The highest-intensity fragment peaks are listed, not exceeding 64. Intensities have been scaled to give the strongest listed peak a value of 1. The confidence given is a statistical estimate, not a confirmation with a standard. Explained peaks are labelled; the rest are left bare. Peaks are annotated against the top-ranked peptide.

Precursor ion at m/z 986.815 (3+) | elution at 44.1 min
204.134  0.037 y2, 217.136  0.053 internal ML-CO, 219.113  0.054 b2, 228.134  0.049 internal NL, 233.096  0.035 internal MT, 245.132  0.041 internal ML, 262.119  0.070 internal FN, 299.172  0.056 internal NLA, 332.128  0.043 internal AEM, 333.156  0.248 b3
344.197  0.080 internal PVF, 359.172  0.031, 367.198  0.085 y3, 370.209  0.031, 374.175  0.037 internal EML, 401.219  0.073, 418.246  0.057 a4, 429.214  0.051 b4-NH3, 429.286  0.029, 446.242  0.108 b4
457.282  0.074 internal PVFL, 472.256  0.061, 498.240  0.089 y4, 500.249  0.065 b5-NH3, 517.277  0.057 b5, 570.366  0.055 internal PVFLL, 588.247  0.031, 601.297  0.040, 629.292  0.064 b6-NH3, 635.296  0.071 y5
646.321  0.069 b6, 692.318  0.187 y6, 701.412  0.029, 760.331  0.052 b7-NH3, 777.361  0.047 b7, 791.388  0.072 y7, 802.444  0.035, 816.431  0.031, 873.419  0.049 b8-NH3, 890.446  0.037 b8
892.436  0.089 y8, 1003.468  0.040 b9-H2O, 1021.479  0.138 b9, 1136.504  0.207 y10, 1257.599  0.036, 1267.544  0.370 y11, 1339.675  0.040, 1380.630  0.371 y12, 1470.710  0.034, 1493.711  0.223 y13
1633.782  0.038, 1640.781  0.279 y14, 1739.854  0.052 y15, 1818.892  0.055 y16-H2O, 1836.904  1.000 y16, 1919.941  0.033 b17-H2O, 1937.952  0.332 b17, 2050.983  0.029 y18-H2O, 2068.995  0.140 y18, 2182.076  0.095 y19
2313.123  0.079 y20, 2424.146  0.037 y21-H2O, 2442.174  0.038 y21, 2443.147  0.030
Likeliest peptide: AFNLAEMLMTPVFLLMDETVGHMYGK (almost certain, 99%)
Elemental formula: C134H208N30O37S4; Bond coverage: 23 of 25; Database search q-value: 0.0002; Measured neutral mass: 2957.423 Da; Residues whose order the peaks leave open: A1-F2, G25-K26

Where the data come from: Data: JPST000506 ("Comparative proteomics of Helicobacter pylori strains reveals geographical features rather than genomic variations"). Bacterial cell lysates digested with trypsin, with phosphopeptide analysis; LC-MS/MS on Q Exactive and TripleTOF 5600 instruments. Experimental condition: organism: Helicobacter pylori. Enzyme used for proteolysis: trypsin.